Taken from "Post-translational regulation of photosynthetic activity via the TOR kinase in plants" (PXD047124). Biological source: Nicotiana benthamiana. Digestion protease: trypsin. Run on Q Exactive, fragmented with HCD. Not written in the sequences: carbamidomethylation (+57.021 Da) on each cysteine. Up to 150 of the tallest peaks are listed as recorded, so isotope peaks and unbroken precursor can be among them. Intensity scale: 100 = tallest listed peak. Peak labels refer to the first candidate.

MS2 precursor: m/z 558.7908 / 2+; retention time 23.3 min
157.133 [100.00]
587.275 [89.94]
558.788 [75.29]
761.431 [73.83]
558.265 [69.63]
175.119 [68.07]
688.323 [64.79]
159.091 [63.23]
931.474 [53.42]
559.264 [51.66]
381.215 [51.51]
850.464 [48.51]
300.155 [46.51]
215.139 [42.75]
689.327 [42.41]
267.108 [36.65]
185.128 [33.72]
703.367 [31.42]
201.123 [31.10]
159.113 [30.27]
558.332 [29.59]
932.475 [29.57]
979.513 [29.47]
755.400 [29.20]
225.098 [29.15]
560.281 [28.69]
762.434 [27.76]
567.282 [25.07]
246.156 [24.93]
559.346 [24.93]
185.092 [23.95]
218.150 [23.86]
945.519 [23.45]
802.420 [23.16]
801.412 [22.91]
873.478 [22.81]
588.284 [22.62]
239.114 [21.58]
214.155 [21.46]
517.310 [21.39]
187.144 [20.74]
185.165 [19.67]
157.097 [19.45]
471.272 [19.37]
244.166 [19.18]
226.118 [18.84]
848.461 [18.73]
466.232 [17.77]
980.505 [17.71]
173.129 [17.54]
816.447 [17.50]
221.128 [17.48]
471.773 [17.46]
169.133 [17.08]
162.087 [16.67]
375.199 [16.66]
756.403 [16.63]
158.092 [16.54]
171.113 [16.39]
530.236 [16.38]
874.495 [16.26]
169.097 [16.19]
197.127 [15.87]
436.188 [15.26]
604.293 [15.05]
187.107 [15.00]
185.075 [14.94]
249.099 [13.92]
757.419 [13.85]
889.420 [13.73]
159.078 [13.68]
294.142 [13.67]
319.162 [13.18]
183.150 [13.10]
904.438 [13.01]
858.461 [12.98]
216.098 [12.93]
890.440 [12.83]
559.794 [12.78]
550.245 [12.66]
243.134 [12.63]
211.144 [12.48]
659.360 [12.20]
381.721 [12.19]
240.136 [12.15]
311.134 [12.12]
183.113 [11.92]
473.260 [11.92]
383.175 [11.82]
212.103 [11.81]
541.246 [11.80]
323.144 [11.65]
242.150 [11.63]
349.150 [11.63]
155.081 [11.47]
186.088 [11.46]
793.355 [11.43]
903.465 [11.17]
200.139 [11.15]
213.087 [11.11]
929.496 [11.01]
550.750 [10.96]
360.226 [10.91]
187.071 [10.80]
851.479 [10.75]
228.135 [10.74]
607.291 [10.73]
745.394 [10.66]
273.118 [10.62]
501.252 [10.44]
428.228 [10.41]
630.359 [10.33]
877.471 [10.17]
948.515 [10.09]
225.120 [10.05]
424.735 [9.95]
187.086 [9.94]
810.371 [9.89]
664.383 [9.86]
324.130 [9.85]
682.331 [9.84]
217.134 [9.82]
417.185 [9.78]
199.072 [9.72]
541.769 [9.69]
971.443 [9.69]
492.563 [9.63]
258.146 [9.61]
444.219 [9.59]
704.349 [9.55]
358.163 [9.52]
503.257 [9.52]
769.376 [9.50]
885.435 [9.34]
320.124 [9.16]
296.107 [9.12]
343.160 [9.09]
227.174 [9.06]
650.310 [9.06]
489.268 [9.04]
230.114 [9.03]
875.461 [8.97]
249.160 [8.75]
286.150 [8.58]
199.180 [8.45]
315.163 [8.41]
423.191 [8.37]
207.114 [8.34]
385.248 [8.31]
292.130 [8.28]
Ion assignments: y3+ = 319.162 | y4+ = 466.232 | y5+ = 567.282 | y8+ = 850.464 | y9+ = 979.513 | b2+ = 267.108 | b3+ = 324.130 | b8++ = 428.228 | y5-NH3+ = 550.245 | b2-H2O+ = 249.099 | a2+ = 239.114 | prec++ = 558.788
Potential peptides:
- HEGLITFGDK (0.90)
Modifications: none
Elemental formula: C50H77N13O16
Cleavages seen: 7 of 9
Probable second peptide in the scan: AIDLVDEAAAK (2+), giving b2+ = 185.128 | y2+ = 218.150 | b3+ = 300.155 | y4+ = 360.226 | y5+ = 489.268 | y6+ = 604.293 | y7+ = 703.367 | y8+ = 816.447 | y9+ = 931.474